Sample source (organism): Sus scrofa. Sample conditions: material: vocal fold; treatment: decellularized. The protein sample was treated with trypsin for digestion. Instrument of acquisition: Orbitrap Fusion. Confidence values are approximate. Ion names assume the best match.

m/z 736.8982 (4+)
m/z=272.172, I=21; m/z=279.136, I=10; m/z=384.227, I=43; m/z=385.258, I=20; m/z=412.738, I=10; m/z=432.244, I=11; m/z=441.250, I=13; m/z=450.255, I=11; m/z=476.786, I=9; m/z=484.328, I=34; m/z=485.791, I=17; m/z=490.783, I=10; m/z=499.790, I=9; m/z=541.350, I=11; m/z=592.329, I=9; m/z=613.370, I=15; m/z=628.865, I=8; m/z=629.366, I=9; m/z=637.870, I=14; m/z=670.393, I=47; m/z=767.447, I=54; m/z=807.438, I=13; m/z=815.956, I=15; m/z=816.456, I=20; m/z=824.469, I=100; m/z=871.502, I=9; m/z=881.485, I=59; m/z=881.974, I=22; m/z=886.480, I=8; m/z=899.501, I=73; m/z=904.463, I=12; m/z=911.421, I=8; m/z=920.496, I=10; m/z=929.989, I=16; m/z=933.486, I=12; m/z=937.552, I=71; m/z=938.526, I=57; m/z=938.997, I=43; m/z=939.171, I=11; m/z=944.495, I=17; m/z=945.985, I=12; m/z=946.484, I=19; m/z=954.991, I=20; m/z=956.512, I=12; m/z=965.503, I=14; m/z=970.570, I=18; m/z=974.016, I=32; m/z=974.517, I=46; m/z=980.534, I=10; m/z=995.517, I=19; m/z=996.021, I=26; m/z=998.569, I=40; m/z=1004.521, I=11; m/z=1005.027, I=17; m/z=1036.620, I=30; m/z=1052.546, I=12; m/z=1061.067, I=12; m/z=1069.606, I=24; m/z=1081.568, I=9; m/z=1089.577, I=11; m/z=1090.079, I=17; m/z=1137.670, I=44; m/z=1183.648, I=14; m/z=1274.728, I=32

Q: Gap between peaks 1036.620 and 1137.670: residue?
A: The step is 101.050; threonine (T) has residue mass 101.048 and matches it.

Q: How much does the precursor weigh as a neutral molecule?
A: 2943.564 Da, from (m/z − 1.00728) × 4.

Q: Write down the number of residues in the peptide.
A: 28 residues long.

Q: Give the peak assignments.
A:
y2+: 272.172
y3+: 385.258
y4+: 484.328
y5+: 613.370
y6+: 670.393
y7+: 767.447
y7++: 384.227
y8+: 824.469
y8++: 412.738
y9+: 937.552
y10+: 1036.620
y11+: 1137.670
y12+: 1274.728
y12++: 637.870
y15++: 815.956
y18++: 974.016
b5+: 541.350
b9+: 899.501
b9++: 450.255
b10+: 998.569
b10++: 499.790
b11+: 1069.606
b12+: 1183.648
b12++: 592.329
b17++: 904.463
b18++: 954.991
b19++: 1004.521
b20++: 1061.067
b21++: 1089.577
y8-NH3+: 807.438
y12-H2O++: 628.865
y17-NH3++: 929.989
y18-NH3++: 965.503
b9-H2O++: 441.250
b10-H2O++: 490.783
b18-H2O++: 945.985
b18-NH3++: 946.484
b19-H2O++: 995.517
b19-NH3++: 996.021
b20-NH3++: 1052.546
a9+: 871.502
a10+: 970.570
y12-H2O++ M+1: 629.366
y15++ M+1: 816.456
y18++ M+1: 974.517
b19++ M+1: 1005.027
b21++ M+1: 1090.079

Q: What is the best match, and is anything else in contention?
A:
  LGTIRPSSSVANMNEIHTVLGPGEVLPR - high

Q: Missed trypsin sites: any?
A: None were missed.